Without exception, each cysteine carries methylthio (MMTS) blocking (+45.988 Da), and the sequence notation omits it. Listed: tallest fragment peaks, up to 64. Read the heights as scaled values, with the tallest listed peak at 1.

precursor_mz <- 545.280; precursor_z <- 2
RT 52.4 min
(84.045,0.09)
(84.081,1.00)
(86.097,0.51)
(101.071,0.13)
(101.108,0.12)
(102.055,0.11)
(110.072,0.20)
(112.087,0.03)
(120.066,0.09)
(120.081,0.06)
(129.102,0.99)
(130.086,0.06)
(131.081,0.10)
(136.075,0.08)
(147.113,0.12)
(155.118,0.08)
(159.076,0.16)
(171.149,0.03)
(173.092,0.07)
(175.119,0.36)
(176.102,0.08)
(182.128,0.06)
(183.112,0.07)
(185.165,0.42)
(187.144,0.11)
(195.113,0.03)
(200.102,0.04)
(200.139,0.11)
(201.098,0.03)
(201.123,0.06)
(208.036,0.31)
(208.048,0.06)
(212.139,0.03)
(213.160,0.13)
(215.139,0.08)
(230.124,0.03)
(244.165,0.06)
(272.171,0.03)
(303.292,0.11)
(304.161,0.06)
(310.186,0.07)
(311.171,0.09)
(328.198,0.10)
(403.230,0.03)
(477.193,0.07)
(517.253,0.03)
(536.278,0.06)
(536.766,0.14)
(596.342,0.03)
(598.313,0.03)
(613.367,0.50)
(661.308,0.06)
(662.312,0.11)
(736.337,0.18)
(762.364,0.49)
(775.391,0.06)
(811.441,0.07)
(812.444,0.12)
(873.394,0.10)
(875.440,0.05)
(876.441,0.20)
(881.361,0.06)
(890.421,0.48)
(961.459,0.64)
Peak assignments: 175.119 is y1, 304.161 is y2, 403.230 is y3, 613.367 is y5, 762.364 is y6, 890.421 is y7, 961.459 is y8, 200.139 is b2, 328.198 is b3, 477.193 is b4, 596.342 is y5-NH3, 873.394 is y7-NH3, 182.128 is b2-H2O, 183.112 is b2-NH3, 310.186 is b3-H2O, 311.171 is b3-NH3, 101.108 is a1, 536.278 is p-H2O 2+, 536.766 is p-NH3 2+, 185.165 is internal IV-CO, 200.102 is internal AQ, 213.160 is internal IV, 84.045 is immonium E-H2O, 84.081 is immonium K-NH3, 86.097 is immonium L/I, 101.071 is immonium Q, 102.055 is immonium E, 112.087 is immonium R-NH3
Suggested sequence: KAQCPIVER [99%]
Modified residues: only the fixed ones; Molecular formula: C45H80N14O13S2; Calculated mass: 1088.5471 Da; Share of listed intensity explained: 60%; Bonds covered: 7 of 8; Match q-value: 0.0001; Protein: Small ribosomal subunit protein uS7 (Rps5, P97461); Organism: Mus musculus; Neutral mass: 1088.545 Da; Residues the ladder does not order: P5-I6

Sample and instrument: The sample under study is from Mus musculus. Sample details: strain: TSGFP trophoblast stem cell line; material: trophoblast stem cells; genotype: Tbl1x-3xFlag overexpression; treatment: PD0325901; dose: 3 µM; extract: anti-FLAG co-immunoprecipitation of nuclear extract, on-bead digest; method: Q Exactive HF. The proteins underwent trypsin digestion. MS2 fragmentation method: HCD.